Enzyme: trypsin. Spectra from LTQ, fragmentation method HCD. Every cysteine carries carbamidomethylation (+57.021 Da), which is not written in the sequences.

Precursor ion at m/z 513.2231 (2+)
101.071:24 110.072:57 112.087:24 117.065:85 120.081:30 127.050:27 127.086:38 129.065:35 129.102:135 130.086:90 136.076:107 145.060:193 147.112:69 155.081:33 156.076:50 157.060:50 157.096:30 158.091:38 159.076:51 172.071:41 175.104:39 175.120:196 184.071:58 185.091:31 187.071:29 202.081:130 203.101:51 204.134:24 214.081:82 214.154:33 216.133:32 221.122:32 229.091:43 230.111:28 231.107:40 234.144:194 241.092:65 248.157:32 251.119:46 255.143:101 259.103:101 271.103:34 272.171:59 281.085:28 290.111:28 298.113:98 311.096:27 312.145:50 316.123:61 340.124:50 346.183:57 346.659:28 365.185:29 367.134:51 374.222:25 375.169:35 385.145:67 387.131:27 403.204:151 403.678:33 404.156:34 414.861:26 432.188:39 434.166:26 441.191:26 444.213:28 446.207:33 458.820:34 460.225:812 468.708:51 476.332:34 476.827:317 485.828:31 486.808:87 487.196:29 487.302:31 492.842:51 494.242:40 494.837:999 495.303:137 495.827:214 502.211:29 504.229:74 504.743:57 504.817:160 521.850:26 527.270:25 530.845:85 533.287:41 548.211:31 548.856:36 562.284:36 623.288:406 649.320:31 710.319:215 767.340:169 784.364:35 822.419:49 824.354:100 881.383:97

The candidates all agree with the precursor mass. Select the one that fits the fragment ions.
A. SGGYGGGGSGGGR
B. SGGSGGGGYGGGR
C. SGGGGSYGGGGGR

Answer: C (SGGGGSYGGGGGR).

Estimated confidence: 99%
Assigned peaks:
  112.09 imm R-NH3
  117.07 a2
  127.05 b2-H2O
  136.08 imm Y
  145.06 b2
  158.09 y1-NH3
  172.07 int GGG
  175.12 y1
  184.07 b3-H2O
  202.08 b3
  229.09 int GGGG
  231.11 a4
  241.09 b4-H2O
  259.10 b4
  298.11 b5-H2O
  312.15 y7 2+
  316.12 b5
  346.18 y4
  346.66 y8-H2O 2+
  375.17 y9-H2O 2+
  385.15 b6-H2O
  403.20 y5
  403.68 y10-H2O 2+
  432.19 y11-H2O 2+
  441.19 y11 2+
  460.23 y6
  548.21 b7-H2O
  623.29 y7
  710.32 y8
  767.34 y9
  824.35 y10
  881.38 y11